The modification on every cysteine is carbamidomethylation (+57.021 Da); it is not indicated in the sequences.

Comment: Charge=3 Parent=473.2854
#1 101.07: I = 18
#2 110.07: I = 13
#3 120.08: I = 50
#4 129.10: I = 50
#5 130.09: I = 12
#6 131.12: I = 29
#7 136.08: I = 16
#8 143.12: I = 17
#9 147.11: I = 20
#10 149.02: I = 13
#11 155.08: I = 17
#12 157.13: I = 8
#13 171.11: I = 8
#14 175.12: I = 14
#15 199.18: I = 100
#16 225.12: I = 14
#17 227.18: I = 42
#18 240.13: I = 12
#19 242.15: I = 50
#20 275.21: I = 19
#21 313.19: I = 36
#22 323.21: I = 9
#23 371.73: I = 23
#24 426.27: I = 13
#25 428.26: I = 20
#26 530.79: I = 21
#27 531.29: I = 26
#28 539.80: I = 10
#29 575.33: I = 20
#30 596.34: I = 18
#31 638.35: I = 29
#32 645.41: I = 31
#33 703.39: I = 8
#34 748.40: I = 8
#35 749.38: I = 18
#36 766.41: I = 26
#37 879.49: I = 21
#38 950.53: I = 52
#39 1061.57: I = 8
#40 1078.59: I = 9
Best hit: LLLQAIQSFEKK [near certain]
Modifications: none
Formula: C66H112N16O18
Monoisotopic mass: 1416.8341 Da
Mass error: +0.2 ppm
Matched intensity: 71%
Protein match: Inhibitor of nuclear factor kappa-B kinase subunit beta (IKBKB, O14920)
Position in protein: 593-604
Organism: Homo sapiens
Neutral mass: 1416.834 Da
Stretches of unproven order: S8-E10
Fragment annotation: 101.07: Imm-Q; 120.08: Imm-F; 129.10: y1-H2O; 130.09: y1-NH3; 147.11: y1; 199.18: a2; 227.18: b2; 242.15: LQ internal; 275.21: y2; 313.19: LQA internal; 426.27: LLQA internal; 530.79: y9-H2O 2+; 531.29: y9-NH3 2+; 539.80: y9 2+; 596.34: y10 2+; 638.35: y5; 748.40: y6-H2O; 749.38: y6-NH3; 766.41: y6; 879.49: y7; 950.53: y8; 1061.57: y9-NH3; 1078.59: y9

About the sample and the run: The sample comes from Homo sapiens. Recorded for this sample: material: bladder tissue; method: LC-MS/MS, Q Exactive HF. Protease used: trypsin. Dissociation method: HCD.